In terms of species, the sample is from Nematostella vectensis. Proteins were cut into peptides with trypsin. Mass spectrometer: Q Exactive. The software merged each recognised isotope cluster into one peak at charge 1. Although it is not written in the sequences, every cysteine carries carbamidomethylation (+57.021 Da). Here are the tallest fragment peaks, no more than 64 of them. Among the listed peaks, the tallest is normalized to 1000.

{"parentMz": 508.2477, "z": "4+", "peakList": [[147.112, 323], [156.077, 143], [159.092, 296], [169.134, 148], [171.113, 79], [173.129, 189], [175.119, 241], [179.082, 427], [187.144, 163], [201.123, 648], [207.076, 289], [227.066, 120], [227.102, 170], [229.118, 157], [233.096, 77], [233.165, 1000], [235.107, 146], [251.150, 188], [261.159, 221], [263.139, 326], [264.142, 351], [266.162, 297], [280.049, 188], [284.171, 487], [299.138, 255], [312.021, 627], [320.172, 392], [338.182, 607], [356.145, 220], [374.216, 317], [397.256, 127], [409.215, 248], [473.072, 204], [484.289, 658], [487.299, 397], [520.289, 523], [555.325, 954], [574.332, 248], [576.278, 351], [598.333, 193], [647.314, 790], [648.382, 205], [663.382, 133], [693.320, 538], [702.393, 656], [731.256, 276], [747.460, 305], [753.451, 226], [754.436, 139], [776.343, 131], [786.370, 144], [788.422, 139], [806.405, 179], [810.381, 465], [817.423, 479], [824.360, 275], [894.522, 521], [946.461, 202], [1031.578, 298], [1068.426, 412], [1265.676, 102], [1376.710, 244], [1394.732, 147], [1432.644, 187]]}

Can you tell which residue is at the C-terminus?
Lysine, i.e. K.

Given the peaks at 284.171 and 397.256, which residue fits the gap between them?
The difference is 113.085, which corresponds to leucine or isoleucine (L/I), residue mass 113.084.

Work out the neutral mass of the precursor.
2028.962 Da; that is (m/z − 1.00728) times 4.

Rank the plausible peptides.
FLSLHPEEMEDFASLHK - secure, 99%

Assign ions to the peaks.
147.11 is y1, 233.17 is a2, 261.16 is b2, 266.16 is y2-H2O, 284.17 is y2, 320.17 is internal SLH-H2O, 338.18 is internal SLH, 356.15 is internal PEE, 397.26 is y3, 409.22 is y7^2+, 484.29 is y4, 555.33 is y5, 598.33 is b5, 702.39 is y6, 731.26 is internal PEEMED, 776.34 is y13-H2O^2+, 817.42 is y7, 946.46 is y8, 1432.64 is y12

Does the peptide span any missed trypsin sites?
None present.

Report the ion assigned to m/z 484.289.
You are looking at y4 at m/z 484.289, which corresponds to the last 4 residues (SLHK), charge 1+.

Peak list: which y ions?
y1, y2, y3, y4, y5, y6, y7, y8 and y12.